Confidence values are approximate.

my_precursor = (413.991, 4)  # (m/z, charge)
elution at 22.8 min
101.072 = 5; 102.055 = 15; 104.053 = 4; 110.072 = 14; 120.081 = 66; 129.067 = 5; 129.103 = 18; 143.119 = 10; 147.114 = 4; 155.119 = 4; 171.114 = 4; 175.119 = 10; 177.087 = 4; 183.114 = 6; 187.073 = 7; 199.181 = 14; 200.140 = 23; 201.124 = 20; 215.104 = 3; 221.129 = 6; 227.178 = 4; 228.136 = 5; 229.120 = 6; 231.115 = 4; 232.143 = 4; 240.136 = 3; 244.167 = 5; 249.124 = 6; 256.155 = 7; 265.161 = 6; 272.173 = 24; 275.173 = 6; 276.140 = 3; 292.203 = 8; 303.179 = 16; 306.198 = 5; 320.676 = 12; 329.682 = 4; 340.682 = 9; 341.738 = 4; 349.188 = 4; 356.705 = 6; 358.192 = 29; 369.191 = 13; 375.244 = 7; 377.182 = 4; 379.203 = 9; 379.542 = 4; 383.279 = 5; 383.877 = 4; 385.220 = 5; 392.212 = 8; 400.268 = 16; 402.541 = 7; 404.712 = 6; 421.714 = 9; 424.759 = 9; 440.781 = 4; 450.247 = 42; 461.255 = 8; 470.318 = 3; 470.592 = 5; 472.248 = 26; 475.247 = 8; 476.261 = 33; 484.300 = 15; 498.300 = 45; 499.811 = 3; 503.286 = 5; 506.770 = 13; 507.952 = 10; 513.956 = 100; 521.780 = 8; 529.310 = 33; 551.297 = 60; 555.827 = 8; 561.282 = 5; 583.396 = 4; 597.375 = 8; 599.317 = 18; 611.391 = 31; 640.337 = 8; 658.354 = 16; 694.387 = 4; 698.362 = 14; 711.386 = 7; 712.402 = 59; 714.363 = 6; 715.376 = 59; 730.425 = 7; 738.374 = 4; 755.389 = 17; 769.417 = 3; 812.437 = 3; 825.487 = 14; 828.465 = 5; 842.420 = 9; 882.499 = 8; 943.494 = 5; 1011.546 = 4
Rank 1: LLRVEVDLGEEKPR (99%)
Bond coverage: 12 of 13 | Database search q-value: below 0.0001 | From protein: Methionine--tRNA ligase (metG, Q72AE2) | Taxon: Nitratidesulfovibrio vulgaris | Neutral mass: 1651.935 Da | Order taken from the database: V4-E5
Peak annotations: {"513.956": "y13³⁺", "715.376": "y6", "498.300": "b9²⁺", "529.310": "y4", "476.261": "y12³⁺", "611.391": "b5", "358.192": "y6²⁺", "472.248": "y8²⁺", "272.173": "y2", "201.124": "int VE-CO", "400.268": "y3", "658.354": "y5", "102.055": "immonium E", "199.181": "a2", "825.487": "b7", "320.676": "y5-H2O²⁺", "175.119": "y1", "143.119": "int LG-CO", "521.780": "y9²⁺", "640.337": "y5-H2O", "256.155": "y4-H2O²⁺", "187.073": "int GE", "229.120": "int VE", "265.161": "y4²⁺", "385.220": "int RVE", "943.494": "y8", "828.465": "y7", "306.198": "b5²⁺", "383.279": "b3", "171.114": "int LG", "583.396": "a5", "227.178": "b2", "349.188": "y6-H2O²⁺", "329.682": "y5²⁺", "215.104": "int VD"}
Probable co-eluting peptide: AGFTFAGR [z=2] - b2 129.067, y2 232.143, y3 303.179, b4 377.182, y4 450.247, y5 551.297, y6 698.362, y7 755.389

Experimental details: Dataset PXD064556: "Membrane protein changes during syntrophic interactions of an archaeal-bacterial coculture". Species listed for the study: Nitratidesulfovibrio vulgaris str. Hildenborough and Methanococcus maripaludis S2. Sample details: material: whole cells; medium: CCMA medium, anaerobic, 37 °C; time: stationary phase. Digestion protease: trypsin. Setup: Orbitrap Exploris 480, HCD.